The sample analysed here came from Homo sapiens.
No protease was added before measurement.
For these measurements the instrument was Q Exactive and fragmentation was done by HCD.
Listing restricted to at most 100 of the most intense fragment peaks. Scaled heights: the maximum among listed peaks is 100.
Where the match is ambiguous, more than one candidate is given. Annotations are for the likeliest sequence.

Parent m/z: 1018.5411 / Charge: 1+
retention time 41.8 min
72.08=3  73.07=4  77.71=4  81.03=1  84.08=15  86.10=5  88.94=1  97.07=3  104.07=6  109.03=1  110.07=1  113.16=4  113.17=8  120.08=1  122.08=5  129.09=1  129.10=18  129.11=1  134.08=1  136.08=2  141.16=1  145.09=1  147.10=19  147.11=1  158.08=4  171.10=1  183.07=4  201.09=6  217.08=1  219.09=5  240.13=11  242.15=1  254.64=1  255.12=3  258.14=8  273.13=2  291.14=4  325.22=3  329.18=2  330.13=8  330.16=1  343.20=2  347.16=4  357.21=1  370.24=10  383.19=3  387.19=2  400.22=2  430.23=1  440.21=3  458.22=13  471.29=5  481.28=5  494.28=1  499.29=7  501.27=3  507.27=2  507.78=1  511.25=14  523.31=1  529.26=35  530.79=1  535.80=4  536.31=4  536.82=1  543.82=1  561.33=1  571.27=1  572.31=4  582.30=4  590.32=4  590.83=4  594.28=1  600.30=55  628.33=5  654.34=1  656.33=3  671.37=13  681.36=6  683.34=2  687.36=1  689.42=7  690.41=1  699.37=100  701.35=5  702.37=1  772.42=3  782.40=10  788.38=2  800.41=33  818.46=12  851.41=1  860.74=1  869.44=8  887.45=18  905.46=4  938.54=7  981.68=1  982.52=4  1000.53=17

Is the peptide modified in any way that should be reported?
Nope.

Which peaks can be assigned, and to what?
{"immonium V": 72.08, "immonium K-NH3": 84.08, "immonium L/I": 86.10, "b2": 201.09, "int. EK-H2O": 240.13, "int. AAV": 242.15, "int. EK": 258.14, "int. EKA": 329.18, "b3": 330.13, "int. KAAV": 370.24, "int. EKAA": 400.22, "a4": 430.23, "b4": 458.22, "a5": 501.27, "b5-H2O": 511.25, "b5": 529.26, "y6": 561.33, "b6": 600.30, "a7": 671.37, "b7-H2O": 681.36, "y7": 689.42, "b7": 699.37, "a8": 772.42, "b8-H2O": 782.40, "b8": 800.41, "y8": 818.46, "b9-H2O": 869.44, "b9": 887.45, "parent-H2O": 1000.53}

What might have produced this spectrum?
AEEKAAVTSL (high)